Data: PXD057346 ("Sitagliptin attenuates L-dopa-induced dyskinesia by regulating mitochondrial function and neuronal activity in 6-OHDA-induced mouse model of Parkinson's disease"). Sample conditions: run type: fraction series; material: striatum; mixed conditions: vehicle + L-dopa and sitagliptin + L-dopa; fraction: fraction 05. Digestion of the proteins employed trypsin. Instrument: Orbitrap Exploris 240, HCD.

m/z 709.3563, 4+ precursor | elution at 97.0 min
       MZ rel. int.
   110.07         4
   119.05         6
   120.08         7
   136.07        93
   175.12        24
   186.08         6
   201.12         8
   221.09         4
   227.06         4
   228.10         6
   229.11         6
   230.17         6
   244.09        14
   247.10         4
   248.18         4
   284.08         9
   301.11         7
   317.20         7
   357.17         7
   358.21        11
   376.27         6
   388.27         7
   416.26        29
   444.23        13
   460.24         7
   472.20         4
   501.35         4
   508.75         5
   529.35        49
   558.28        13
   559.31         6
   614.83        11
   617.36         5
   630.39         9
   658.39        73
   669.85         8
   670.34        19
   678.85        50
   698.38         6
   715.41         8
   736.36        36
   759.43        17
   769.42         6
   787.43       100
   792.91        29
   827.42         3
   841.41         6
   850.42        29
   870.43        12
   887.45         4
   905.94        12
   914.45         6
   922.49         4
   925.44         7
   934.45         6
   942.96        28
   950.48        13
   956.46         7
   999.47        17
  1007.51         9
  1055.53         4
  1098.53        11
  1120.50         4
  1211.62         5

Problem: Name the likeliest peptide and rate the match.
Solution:
1) [TMT6plex]-SVLEEYGQDLDQLVEGDRVGVER [very strong]

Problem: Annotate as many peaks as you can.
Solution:
136.07	imm. Y
175.12	y1
186.08	int(GQ)
201.12	int(DL-CO)
221.09	int(YG)
229.11	int(DL)
230.17	intact tag
244.09	int(QD)
301.11	int(GQD)
317.20	b1
357.17	int(QDL)
358.21	y6 2+
388.27	a2
416.26	b2
444.23	y8 2+
460.24	y4
472.20	int(QDLD)
501.35	a3
508.75	y9 2+
529.35	b3
558.28	y10 2+
559.31	y5
614.83	y11 2+
630.39	a4
658.39	b4
669.85	y12-H2O 2+
670.34	y12-NH3 2+
678.85	y12 2+
698.38	y6-NH3
715.41	y6
736.36	y13 2+
759.43	a5
769.42	b5-H2O
787.43	b5
792.91	y14 2+
841.41	y15-H2O 2+
850.42	y15 2+
870.43	y8-NH3
887.45	y8
905.94	y16-NH3 2+
914.45	y16 2+
922.49	a6
934.45	y17-NH3 2+
942.96	y17 2+
950.48	b6
999.47	y9-NH3
1007.51	b7
1098.53	y10-NH3
1211.62	y11-NH3

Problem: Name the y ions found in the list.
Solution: y1, y4, y5, y6, y8, y9, y10, y11, y12, y13, y14, y15, y16 and y17.

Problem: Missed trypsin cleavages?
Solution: Missed after R18; count 1.